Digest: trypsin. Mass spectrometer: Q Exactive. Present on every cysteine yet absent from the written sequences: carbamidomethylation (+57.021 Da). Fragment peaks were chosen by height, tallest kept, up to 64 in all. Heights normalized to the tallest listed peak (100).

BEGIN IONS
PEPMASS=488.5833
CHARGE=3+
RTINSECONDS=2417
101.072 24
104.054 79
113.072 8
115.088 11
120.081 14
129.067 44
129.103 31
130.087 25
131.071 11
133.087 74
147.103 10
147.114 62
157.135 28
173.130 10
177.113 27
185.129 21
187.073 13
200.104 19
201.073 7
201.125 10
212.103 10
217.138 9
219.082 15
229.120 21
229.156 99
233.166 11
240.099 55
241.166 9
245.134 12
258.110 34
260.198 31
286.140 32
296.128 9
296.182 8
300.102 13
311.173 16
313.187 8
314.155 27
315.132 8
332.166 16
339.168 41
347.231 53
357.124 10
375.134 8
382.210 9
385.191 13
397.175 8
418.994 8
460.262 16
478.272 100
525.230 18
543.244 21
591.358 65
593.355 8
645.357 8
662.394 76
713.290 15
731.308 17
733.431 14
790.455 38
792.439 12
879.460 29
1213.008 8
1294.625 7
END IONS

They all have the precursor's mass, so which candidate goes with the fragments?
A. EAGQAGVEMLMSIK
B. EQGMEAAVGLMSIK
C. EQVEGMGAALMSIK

C, peptide EQVEGMGAALMSIK. Compare the matched b and y ions: 7 for A, 8 for B and 12 for C.

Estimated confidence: 99%
Labelled peaks: 101.072 imm Q, 104.054 imm M, 129.067 int GA, 129.103 y1-18, 130.087 y1-17, 147.114 y1, 157.135 int AL-28, 173.130 int SI-28, 185.129 int AL, 187.073 int EG, 200.104 int GAA, 201.073 int MS-18, 201.125 int SI, 217.138 int LM-28, 219.082 int MS, 229.120 int VE, 240.099 b2-18, 245.134 int LM, 258.110 b2, 260.198 y2, 286.140 int VEG, 296.182 y5^2+, 313.187 int GAAL, 314.155 int LMS-18, 332.166 int LMS, 339.168 b3-18, 347.231 y3, 375.134 int EGMG, 460.262 y4-18, 478.272 y4, 525.230 b5-18, 543.244 b5, 591.358 y5, 662.394 y6, 713.290 b7-18, 731.308 b7, 733.431 y7, 790.455 y8